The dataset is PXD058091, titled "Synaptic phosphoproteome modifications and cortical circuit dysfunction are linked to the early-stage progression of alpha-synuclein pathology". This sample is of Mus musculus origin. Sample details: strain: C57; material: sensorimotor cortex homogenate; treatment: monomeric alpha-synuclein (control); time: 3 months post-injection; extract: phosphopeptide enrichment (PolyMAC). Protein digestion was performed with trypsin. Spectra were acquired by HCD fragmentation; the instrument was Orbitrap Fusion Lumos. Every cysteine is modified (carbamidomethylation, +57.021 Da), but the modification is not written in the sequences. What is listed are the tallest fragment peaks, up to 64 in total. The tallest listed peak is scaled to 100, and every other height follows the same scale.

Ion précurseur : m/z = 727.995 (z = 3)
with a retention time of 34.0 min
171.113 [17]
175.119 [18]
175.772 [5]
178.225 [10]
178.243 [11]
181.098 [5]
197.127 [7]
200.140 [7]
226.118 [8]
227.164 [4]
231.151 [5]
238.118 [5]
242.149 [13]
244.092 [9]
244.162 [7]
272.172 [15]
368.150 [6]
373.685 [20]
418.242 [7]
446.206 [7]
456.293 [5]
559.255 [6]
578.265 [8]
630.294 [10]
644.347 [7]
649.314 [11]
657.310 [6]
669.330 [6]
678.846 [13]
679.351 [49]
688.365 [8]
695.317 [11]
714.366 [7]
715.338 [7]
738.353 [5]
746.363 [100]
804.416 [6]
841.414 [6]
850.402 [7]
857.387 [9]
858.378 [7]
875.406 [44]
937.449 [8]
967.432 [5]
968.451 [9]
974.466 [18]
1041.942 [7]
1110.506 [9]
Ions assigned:
- 171.113: b2
- 175.119: y1
- 242.149: b3
- 244.092: internal DQ
- 373.685: y7(2+)
- 418.242: y4
- 578.265: y5
- 649.314: y6
- 746.363: y7
- 857.387: y8-H2O
- 858.378: y8-NH3
- 875.406: y8
- 974.466: y9
- 1041.942: y19(2+)
- 1110.506: b11-H3PO4
Sequences that fit: {"VAAMKS[+79.9663]PEADQVEPACGVSR": 0.99}
Molecular formula: C86H145N26O34PS2
Calculated mass: 2180.9596 Da
Share of listed intensity explained: 51%
Cleavages seen: 10 of 19
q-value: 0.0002
Measured neutral mass: 2180.963 Da